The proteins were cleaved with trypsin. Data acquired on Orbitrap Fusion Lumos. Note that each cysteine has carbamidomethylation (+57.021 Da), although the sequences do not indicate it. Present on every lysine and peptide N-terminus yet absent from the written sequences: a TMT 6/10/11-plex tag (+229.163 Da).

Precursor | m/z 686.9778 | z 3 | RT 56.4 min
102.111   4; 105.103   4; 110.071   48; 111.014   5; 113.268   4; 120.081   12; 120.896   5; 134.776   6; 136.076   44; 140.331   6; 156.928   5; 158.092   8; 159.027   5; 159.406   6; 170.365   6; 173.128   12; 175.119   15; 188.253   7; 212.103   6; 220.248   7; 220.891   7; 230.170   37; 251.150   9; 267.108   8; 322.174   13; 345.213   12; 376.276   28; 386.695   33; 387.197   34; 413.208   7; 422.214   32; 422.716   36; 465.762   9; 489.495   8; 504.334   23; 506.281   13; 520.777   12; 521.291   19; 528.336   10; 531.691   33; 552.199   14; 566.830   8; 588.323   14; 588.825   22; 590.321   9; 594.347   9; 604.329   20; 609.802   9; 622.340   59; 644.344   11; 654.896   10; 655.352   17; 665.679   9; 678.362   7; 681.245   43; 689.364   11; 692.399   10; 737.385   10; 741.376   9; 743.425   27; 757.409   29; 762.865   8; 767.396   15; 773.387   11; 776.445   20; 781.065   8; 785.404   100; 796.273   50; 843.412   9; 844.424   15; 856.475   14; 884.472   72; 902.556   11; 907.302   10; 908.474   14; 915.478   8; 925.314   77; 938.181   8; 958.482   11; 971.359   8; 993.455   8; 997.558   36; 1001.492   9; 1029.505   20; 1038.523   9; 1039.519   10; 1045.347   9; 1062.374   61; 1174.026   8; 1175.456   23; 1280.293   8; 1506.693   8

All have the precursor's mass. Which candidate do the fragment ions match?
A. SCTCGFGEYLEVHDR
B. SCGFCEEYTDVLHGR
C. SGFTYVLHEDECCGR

Option C.

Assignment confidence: high
Annotated peaks:
mz,ion
175.119,y1
552.199,y4
681.245,y5
796.273,y6
925.314,y7
1062.374,y8
531.691,y8^2+
1175.456,y9
521.291,b3
622.340,b4
785.404,b5
884.472,b6
997.558,b7
158.092,y1-NH3
907.302,y7-H2O
1045.347,y8-NH3
604.329,b4-H2O
767.396,b5-H2O
594.347,a4
757.409,a5
856.475,a6
251.150,int. LH
267.108,int. HE
110.071,imm H
120.081,imm F
136.076,imm Y
230.170,cleaved tag